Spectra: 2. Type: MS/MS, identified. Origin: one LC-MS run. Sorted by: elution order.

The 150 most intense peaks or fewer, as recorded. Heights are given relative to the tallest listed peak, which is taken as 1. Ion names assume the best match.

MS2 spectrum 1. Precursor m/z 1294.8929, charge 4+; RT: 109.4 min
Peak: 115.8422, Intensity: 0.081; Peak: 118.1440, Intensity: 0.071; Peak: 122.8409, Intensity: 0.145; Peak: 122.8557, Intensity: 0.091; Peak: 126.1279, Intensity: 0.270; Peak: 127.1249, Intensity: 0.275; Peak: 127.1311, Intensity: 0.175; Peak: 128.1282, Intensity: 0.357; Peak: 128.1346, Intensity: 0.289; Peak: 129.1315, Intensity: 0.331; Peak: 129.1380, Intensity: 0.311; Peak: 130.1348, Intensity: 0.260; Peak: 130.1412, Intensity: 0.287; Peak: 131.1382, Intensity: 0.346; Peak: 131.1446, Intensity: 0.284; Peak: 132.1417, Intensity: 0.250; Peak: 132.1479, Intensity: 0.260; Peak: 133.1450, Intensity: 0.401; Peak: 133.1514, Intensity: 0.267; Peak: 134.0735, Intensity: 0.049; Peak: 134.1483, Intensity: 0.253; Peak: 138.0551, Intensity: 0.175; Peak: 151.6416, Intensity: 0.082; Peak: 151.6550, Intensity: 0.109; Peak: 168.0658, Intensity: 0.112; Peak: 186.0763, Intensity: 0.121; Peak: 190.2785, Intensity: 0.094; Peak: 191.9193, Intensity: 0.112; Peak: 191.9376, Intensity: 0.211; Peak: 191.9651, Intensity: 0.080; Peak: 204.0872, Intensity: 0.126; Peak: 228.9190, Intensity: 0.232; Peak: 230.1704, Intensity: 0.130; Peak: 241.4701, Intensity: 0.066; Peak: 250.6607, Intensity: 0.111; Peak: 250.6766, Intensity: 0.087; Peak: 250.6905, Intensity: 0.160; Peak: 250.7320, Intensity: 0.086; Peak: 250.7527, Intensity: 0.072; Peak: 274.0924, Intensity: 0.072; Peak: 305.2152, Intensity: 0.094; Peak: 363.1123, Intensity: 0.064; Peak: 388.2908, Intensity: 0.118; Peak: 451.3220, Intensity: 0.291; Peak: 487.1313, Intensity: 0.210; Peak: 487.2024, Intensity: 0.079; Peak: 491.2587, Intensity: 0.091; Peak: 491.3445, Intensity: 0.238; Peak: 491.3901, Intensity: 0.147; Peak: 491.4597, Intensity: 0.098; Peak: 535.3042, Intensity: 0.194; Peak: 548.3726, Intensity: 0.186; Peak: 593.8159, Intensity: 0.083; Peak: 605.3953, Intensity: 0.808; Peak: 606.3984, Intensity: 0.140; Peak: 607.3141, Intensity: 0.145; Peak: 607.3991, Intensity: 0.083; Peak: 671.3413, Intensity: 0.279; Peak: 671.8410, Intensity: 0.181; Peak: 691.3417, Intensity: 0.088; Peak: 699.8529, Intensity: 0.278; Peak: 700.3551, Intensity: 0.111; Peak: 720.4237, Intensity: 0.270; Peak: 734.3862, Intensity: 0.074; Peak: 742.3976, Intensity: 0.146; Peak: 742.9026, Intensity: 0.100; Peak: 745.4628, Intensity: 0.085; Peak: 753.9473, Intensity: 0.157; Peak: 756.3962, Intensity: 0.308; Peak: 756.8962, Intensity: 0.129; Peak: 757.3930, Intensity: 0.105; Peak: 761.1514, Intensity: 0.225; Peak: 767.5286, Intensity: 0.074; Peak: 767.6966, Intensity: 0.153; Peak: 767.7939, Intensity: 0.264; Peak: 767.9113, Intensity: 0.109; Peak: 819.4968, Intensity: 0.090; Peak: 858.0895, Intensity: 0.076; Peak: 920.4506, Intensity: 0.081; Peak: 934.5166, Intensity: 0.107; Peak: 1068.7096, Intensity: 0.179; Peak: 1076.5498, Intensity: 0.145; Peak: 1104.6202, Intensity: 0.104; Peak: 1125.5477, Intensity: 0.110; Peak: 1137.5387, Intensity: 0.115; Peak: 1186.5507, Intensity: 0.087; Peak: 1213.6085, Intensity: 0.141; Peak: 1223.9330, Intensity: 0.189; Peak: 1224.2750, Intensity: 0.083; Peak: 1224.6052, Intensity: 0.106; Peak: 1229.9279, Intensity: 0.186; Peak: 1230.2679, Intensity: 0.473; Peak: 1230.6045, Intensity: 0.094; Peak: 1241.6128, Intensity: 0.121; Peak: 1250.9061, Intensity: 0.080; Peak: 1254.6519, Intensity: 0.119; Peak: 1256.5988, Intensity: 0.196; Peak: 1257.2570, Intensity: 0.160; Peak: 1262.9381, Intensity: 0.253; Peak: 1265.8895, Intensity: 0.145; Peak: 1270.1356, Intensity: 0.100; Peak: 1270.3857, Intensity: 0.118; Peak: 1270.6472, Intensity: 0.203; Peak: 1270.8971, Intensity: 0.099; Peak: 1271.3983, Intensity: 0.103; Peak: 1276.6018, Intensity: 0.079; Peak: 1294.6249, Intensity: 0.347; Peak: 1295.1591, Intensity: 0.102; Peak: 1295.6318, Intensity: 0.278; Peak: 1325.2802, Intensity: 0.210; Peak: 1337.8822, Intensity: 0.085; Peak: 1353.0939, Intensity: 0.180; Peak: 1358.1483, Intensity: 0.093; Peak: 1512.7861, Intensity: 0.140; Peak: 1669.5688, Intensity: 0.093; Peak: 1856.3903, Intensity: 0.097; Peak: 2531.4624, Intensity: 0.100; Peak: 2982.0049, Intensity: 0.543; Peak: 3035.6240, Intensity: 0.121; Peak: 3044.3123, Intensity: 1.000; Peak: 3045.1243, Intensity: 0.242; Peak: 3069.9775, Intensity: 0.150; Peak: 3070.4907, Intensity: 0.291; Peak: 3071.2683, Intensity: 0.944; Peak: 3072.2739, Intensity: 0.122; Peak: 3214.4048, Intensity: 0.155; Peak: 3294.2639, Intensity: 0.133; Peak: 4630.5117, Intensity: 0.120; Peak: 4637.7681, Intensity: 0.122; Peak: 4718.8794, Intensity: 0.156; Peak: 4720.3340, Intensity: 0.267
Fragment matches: 126.1279: reporter ion, 127.1249: reporter ion, 127.1311: reporter ion, 128.1282: reporter ion, 128.1346: reporter ion, 129.1315: reporter ion, 129.1380: reporter ion, 130.1348: reporter ion, 130.1412: reporter ion, 131.1382: reporter ion, 131.1446: reporter ion, 132.1417: reporter ion, 132.1479: reporter ion, 133.1450: reporter ion, 133.1514: reporter ion, 134.1483: reporter ion, 305.2152: whole tag, 451.3220: y1, 535.3042: b2, 548.3726: y2, 605.3953: y3, 606.3984: y3 iso1, 607.3141: b9++, 607.3991: y3 iso2, 671.3413: b10++, 671.8410: b10++ iso1, 691.3417: b11-NH3++, 699.8529: b11++, 700.3551: b11++ iso1, 720.4237: y4, 756.3962: b12++, 756.8962: b12++ iso1, 757.3930: b12++ iso2, 819.4968: y5, 934.5166: y6, 1076.5498: b8, 1104.6202: y8, 1213.6085: b9, 1270.1356: precursor-H3PO4++++, 1270.3857: precursor-H3PO4++++ iso1, 1270.6472: precursor-H3PO4++++ iso2, 1270.8971: precursor-H3PO4++++ iso3, 1358.1483: b23-H3PO4++
Suggested sequence: [+304.2071]-TEPGTATNHQGLPS[+79.9663]M[+15.9949]DSEVLEMSPEK[+304.2071]SDGIVEGIDVN[+0.9840]GPK[+304.2071] via the M+1 peak (confidence 90%)
Backbone bonds with an ion: 13 of 39
Measured neutral mass: 5175.542 Da (M+1 peak)
Order not fixed by the main ion series: T1-E2, P3-N8, P13-E32, G33-I34

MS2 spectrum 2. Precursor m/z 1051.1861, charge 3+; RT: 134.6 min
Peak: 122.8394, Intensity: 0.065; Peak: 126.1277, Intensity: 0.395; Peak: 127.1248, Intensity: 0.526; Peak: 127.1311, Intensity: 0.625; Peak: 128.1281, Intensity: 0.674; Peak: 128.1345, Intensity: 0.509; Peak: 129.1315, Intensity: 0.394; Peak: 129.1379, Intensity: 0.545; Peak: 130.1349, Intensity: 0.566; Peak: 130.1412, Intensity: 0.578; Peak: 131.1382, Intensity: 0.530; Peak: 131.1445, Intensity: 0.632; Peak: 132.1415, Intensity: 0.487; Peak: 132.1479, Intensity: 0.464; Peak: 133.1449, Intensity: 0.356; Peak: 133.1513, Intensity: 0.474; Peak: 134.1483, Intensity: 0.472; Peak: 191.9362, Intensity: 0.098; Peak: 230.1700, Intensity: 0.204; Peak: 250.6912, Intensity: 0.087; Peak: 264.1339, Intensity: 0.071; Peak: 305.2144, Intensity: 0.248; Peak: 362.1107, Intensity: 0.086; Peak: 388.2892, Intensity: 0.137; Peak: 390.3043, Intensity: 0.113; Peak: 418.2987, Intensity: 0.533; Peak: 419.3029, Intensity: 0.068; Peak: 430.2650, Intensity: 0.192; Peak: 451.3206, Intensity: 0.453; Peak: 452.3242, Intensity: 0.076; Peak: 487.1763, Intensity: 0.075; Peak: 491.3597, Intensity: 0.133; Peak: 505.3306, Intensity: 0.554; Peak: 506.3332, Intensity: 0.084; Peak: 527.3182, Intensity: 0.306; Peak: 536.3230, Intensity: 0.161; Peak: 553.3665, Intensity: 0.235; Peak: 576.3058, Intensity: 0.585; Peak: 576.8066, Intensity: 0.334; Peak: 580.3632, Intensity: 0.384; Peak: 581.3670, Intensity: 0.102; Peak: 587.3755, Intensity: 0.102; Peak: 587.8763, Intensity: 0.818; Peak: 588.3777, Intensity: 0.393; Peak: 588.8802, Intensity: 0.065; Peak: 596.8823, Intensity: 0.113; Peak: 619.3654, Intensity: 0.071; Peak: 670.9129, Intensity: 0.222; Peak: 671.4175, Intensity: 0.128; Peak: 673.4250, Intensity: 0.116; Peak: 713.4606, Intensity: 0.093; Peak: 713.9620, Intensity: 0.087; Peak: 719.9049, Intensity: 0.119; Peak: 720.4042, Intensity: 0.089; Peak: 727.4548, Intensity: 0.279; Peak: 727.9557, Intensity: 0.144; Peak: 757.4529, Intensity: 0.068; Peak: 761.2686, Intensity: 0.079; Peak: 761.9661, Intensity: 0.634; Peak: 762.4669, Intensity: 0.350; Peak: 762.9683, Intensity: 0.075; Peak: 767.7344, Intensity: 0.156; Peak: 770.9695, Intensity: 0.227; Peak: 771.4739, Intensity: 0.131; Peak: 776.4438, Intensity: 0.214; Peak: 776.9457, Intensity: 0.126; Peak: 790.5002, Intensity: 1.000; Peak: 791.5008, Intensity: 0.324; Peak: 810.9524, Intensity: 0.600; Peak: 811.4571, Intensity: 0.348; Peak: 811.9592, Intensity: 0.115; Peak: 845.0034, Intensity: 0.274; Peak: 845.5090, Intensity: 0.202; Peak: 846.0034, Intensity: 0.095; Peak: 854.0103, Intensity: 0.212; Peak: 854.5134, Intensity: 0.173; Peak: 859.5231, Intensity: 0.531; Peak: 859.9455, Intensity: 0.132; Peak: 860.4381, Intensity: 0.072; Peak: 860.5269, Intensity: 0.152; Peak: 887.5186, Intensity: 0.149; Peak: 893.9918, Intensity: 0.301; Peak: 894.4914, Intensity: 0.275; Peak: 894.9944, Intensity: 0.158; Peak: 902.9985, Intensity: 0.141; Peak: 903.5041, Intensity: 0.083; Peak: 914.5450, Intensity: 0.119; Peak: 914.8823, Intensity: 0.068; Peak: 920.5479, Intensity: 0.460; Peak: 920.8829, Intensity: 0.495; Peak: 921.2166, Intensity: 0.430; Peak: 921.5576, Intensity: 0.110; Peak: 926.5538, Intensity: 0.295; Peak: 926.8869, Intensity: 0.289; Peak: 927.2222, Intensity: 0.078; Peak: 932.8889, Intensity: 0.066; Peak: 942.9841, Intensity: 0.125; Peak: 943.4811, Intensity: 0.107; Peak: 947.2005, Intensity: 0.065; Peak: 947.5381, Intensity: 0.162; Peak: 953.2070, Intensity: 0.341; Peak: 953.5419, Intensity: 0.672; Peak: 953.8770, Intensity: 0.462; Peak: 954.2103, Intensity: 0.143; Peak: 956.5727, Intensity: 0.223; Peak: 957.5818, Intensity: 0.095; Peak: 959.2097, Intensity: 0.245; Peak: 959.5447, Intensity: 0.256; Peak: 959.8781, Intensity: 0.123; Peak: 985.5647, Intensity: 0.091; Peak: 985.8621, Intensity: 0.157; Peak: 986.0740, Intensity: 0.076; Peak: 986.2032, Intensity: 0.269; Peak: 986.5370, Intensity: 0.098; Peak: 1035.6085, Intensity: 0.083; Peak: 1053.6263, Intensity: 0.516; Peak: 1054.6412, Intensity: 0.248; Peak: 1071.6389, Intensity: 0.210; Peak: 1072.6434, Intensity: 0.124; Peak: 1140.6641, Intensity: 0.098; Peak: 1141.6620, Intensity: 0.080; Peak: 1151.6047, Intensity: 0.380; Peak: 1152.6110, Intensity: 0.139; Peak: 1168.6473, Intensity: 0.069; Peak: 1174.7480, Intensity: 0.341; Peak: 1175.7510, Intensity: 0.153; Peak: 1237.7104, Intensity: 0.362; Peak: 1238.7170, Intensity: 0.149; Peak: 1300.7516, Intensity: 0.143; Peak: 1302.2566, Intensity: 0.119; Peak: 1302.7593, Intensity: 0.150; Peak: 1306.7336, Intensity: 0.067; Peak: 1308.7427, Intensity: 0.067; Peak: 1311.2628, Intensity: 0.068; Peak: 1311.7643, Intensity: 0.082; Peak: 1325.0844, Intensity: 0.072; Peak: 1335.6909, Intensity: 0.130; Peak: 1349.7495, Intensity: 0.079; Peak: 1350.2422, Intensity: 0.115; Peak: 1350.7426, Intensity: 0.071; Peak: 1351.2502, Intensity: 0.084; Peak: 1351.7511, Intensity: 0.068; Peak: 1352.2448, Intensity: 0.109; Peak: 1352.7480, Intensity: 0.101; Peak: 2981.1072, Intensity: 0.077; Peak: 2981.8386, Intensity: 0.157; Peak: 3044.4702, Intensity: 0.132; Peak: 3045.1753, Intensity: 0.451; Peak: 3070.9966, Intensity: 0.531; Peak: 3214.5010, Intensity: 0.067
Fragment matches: 126.1277: reporter ion, 127.1248: reporter ion, 127.1311: reporter ion, 128.1281: reporter ion, 128.1345: reporter ion, 129.1315: reporter ion, 129.1379: reporter ion, 130.1349: reporter ion, 130.1412: reporter ion, 131.1382: reporter ion, 131.1445: reporter ion, 132.1415: reporter ion, 132.1479: reporter ion, 133.1449: reporter ion, 133.1513: reporter ion, 134.1483: reporter ion, 305.2144: whole tag, 362.1107: int PPS[+79.9663], 390.3043: a1, 418.2987: b1, 419.3029: b1 iso1, 430.2650: y5-H3PO4++, 451.3206: y1, 452.3242: y1 iso1, 505.3306: b2, 506.3332: b2 iso1, 527.3182: y7-H3PO4++, 553.3665: b5++, 576.3058: y7++, 576.8066: y7++ iso1, 580.3632: y2, 581.3670: y2 iso1, 587.8763: b6-H3PO4++, 588.3777: b6-H3PO4++ iso1, 588.8802: b6-H3PO4++ iso2, 619.3654: y9-H3PO4++, 673.4250: b4, 719.9049: b8-H3PO4++, 720.4042: b8-H3PO4++ iso1, 776.4438: b9-H3PO4++, 776.9457: b9-H3PO4++ iso1, 790.5002: y4, 791.5008: y4 iso1, 859.5231: y5-H3PO4, 859.9455: b10-H3PO4++, 860.5269: y5-H3PO4 iso1, 956.5727: y6-H3PO4, 957.5818: y6-H3PO4 iso1, 1053.6263: y7-H3PO4, 1140.6641: y8-H3PO4, 1141.6620: y8-H3PO4 iso1, 1151.6047: y7, 1152.6110: y7 iso1, 1174.7480: b6-H3PO4, 1175.7510: b6-H3PO4 iso1, 1237.7104: y9-H3PO4, 1238.7170: y9-H3PO4 iso1, 1335.6909: y9
Suggested sequence: [+304.2071]-LSPAK[+304.2071]S[+79.9663]PS[+79.9663]LS[+79.9663]PSPPS[+79.9663]PIEK[+304.2071] (confidence 99%)
Backbone bonds with an ion: 9 of 18
Measured neutral mass: 3150.536 Da
Order not fixed by the main ion series: P3-A4, S6-S10, P11-S12, P13-S15, P16-I17

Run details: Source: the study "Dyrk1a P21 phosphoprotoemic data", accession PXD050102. Sample species: Mus musculus. The study characterises knock-in mice carrying a human autism-linked Dyrk1a frameshift mutation (I48K) and tests whether early chronic lithium treatment rescues their phenotypes. Whole-brain phospho-proteomes were compared between wild-type and mutant mice, vehicle- or lithium-treated, at postnatal day 21. Only two fraction runs are deposited, so each run likely holds several conditions. Conditions of this sample: material: whole brain; time: postnatal day 21; extract: phosphopeptide immunoaffinity enrichment. Enzymatic digestion was performed using trypsin. For these measurements the instrument was Orbitrap Fusion and fragmentation was done by HCD.